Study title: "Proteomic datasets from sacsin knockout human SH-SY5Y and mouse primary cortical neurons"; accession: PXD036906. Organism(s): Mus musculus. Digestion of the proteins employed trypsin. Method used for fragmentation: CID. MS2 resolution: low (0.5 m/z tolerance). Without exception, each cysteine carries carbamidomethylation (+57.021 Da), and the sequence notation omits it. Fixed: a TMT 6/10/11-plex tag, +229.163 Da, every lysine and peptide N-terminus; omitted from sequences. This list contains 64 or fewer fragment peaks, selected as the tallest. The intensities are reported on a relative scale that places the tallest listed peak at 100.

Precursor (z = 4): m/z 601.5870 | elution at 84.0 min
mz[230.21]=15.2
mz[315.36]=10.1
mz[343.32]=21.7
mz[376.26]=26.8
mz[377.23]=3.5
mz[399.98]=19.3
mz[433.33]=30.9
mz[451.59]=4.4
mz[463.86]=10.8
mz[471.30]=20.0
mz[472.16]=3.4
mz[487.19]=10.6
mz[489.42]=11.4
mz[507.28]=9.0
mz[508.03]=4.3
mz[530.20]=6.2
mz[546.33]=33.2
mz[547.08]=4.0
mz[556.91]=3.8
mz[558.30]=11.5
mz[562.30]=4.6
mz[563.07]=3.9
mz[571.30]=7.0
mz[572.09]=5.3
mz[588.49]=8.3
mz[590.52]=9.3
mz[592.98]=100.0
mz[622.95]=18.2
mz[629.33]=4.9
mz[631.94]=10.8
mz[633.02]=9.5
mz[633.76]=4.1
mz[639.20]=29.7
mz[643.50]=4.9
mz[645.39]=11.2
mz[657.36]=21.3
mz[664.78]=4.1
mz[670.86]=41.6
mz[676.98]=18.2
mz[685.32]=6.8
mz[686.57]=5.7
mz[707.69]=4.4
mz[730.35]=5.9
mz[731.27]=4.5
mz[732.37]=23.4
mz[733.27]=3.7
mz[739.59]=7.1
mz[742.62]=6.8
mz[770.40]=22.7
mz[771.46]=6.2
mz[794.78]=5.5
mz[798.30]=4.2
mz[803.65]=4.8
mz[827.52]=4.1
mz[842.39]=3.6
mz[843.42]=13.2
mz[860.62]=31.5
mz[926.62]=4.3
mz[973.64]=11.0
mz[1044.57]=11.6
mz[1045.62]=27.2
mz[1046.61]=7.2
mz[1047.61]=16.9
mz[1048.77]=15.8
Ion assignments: 376.26 [y1]; 489.42 [y2]; 590.52 [y3]; 631.94 [y11++]; 739.59 [y13++]; 803.65 [y14++]; 685.32 [b5]; 343.32 [b5++]; 798.30 [b6]; 399.98 [b6++]; 926.62 [b7]; 643.50 [b11++]; 843.42 [b16++]; 471.30 [y2-H2O]; 973.64 [y8-NH3]; 622.95 [y11-H2O++]; 657.36 [a5]; 770.40 [a6]; 377.23 [y1 isotope]; 472.16 [y2-H2O isotope]
Interpretation: AAAELLQSQGSQAGGSQTLK (0.90)
Modified residues: only the fixed ones; Chemical formula: C96[13C]8H177N27[15N]2O35; Explained intensity: 29%; Cleavages seen: 9 of 19; Protein: Septin-6 (Septin6, Q9R1T4)